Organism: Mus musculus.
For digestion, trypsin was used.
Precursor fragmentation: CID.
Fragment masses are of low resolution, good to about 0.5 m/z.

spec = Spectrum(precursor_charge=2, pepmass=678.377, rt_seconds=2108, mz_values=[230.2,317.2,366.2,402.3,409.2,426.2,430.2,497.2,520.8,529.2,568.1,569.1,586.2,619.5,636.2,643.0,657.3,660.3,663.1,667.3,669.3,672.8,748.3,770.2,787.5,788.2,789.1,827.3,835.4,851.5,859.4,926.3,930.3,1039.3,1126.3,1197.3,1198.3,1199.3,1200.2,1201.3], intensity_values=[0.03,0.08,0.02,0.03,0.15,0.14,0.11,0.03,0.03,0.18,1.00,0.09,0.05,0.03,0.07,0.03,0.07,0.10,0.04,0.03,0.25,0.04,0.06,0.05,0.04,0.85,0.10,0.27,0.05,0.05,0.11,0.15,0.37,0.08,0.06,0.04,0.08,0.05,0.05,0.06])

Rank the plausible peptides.
(+229.16)-SLVGSDAAPGPR (prob. 99%)

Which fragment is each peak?
y4+	426.2
y5+	497.2
y6+	568.1
y9+	827.3
y10+	926.3
y11+	1039.3
b1+	317.2
b2+	430.2
b3+	529.2
b4+	586.2
b6+	788.2
b7+	859.4
b8+	930.3
y4-NH3+	409.2
a2+	402.3
p-H2O++	669.3
y6+ isotope	569.1
b6+ isotope	789.1

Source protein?
Complement C1q tumor necrosis factor-related protein 4 (C1qtnf4, Q8R066), residues 184 to 195.